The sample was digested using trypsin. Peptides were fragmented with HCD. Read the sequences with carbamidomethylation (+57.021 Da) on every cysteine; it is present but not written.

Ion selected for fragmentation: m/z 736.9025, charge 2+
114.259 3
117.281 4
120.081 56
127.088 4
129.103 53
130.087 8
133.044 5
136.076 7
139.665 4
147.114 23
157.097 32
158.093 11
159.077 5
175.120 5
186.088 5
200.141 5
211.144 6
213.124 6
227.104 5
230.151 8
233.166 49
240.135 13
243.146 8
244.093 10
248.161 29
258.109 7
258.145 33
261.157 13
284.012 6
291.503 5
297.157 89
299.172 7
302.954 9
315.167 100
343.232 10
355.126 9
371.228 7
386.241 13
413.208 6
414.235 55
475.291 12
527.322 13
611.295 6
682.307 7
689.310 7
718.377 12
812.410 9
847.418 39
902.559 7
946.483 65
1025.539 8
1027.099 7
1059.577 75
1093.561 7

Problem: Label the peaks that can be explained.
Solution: {"y1 +K": 147.114, "y2 +T": 248.161, "y4 +NI": 475.291, "y6 +NE": 718.377, "y7 +E": 847.418, "y8 +V": 946.483, "y9 +I": 1059.577, "b1 +[+43.0058]-L": 157.097, "b2 +T": 258.145, "b3 +G": 315.167, "b4 +V": 414.235, "b5 +I": 527.322, "y1-NH3": 130.087, "y3-H2O": 343.232, "b2-H2O": 240.135, "b3-H2O": 297.157, "a1": 129.103, "a2": 230.151, "a4": 386.241, "internal TG": 159.077, "internal EN": 244.093, "internal TGVI": 371.228}

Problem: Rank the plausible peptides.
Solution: [+43.0058]-LTGVIVENENITK [99%]

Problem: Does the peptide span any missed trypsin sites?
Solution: It has none.